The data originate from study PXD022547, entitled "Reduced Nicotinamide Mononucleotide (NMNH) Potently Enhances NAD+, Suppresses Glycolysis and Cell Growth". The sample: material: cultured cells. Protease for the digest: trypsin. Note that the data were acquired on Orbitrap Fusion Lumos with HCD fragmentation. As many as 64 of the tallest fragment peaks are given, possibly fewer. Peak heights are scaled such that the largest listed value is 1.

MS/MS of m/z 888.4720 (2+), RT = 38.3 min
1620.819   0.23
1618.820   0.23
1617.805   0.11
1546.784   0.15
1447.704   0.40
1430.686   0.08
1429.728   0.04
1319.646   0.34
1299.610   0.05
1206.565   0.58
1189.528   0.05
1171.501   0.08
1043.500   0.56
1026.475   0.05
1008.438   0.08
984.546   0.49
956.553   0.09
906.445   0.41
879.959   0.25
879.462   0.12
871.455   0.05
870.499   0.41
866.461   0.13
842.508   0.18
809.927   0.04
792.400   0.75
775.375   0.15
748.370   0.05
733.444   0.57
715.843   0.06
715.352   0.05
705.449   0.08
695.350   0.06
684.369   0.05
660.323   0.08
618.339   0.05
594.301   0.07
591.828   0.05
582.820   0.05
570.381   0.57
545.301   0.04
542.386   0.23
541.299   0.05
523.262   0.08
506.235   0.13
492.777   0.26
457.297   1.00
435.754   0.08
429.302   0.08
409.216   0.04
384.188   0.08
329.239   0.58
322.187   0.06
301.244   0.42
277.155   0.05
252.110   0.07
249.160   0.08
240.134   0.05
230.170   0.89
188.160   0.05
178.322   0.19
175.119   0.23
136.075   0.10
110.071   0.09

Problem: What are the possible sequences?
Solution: [TMT6plex]-VQIYHNPTANSFR - confident, 99%

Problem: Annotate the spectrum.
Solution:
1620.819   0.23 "?"
1618.820   0.23 "?"
1617.805   0.11 "?"
1546.784   0.15 "?"
1447.704   0.40 "y(12)+"
1430.686   0.08 "y(12)-NH3+"
1429.728   0.04 "?"
1319.646   0.34 "y(11)+"
1299.610   0.05 "?"
1206.565   0.58 "y(10)+"
1189.528   0.05 "y(10)-NH3+"
1171.501   0.08 "?"
1043.500   0.56 "y(9)+"
1026.475   0.05 "y(9)-NH3+"
1008.438   0.08 "?"
984.546   0.49 "b(6)+"
956.553   0.09 "a(6)+"
906.445   0.41 "y(8)+"
879.959   0.25 "p-NH3++"
879.462   0.12 "p-H2O++"
871.455   0.05 "?"
870.499   0.41 "b(5)+"
866.461   0.13 "?"
842.508   0.18 "a(5)+"
809.927   0.04 "?"
792.400   0.75 "y(7)+"
775.375   0.15 "y(7)-NH3+"
748.370   0.05 "?"
733.444   0.57 "b(4)+"
715.843   0.06 "y(12)-NH3++"
715.352   0.05 "y(12)-H2O++"
705.449   0.08 "a(4)+"
695.350   0.06 "y(6)+"
684.369   0.05 "b(10)++"
660.323   0.08 "y(11)++"
618.339   0.05 "b(9)-H2O++"
594.301   0.07 "y(5)+"
591.828   0.05 "b(8)++"
582.820   0.05 "b(8)-H2O++"
570.381   0.57 "b(3)+"
545.301   0.04 "?"
542.386   0.23 "a(3)+"
541.299   0.05 "b(7)++"
523.262   0.08 "y(4)+"
506.235   0.13 "y(4)-NH3+"
492.777   0.26 "b(6)++"
457.297   1.00 "b(2)+"
435.754   0.08 "?"
429.302   0.08 "a(2)+"
409.216   0.04 "y(3)+"
384.188   0.08 "int NPTA"
329.239   0.58 "b(1)+"
322.187   0.06 "y(2)+"
301.244   0.42 "a(1)+"
277.155   0.05 "int IY"
252.110   0.07 "int HN"
249.160   0.08 "int IY-CO"
240.134   0.05 "?"
230.170   0.89 "tag ion"
188.160   0.05 "?"
178.322   0.19 "?"
175.119   0.23 "y(1)+"
136.075   0.10 "imm. Y"
110.071   0.09 "imm. H"

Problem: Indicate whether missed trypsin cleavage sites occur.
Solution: No.

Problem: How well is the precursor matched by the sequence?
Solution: The mass error is -1.3 ppm, as the calculated m/z is 888.4732.

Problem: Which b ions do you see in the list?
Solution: b1, b2, b3, b4, b5, b6, b7, b8 and b10.